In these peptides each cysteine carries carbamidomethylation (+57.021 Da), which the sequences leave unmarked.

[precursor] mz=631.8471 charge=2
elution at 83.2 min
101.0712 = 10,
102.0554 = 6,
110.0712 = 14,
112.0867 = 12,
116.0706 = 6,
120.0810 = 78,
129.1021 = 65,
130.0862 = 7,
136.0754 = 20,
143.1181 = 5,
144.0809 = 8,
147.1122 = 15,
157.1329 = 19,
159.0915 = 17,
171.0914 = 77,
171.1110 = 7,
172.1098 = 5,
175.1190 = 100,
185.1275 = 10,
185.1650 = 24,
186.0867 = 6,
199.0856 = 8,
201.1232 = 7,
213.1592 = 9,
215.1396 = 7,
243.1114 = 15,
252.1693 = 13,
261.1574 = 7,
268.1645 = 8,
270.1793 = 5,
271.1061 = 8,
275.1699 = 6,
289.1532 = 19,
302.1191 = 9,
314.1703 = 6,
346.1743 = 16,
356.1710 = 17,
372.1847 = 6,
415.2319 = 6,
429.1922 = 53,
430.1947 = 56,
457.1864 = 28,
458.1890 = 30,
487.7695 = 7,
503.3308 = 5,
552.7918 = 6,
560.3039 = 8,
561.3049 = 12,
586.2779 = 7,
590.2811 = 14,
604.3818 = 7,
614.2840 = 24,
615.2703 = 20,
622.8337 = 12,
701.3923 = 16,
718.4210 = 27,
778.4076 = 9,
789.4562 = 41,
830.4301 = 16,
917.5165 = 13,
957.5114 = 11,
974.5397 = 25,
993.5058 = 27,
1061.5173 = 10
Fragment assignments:
| m/z | ion |
|---|---|
| 101.0712 | Q immonium |
| 112.0867 | R-NH3 immonium |
| 120.0810 | F immonium |
| 175.1190 | y1 |
| 261.1574 | a2 |
| 289.1532 | b2 |
| 346.1743 | b3 |
| 487.7695 | y9++ |
| 503.3308 | y4 |
| 552.7918 | y10-NH3++ |
| 561.3049 | y10++ |
| 604.3818 | y5 |
| 622.8337 | prec-H2O++ |
| 701.3923 | y6-NH3 |
| 718.4210 | y6 |
| 789.4562 | y7 |
| 917.5165 | y8 |
| 957.5114 | y9-NH3 |
| 974.5397 | y9 |
Sequence: (fo)-IFGQANTSLKR
Estimated confidence: 0.85
Next best: none of these, probability 0.15
PTMs: formylation on the N-terminus
Molecular formula: C55H91N17O17
Calculated mass: 1261.6779 Da
Intensity explained: 36%
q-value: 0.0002
Neutral mass: 1261.680 Da

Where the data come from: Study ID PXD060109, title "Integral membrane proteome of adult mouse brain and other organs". Sample from Mus musculus. The sample: genotype: wild type; material: skeletal muscle; extract: integral membrane fraction (carbonate-extracted); time: adult. The digesting enzyme was trypsin.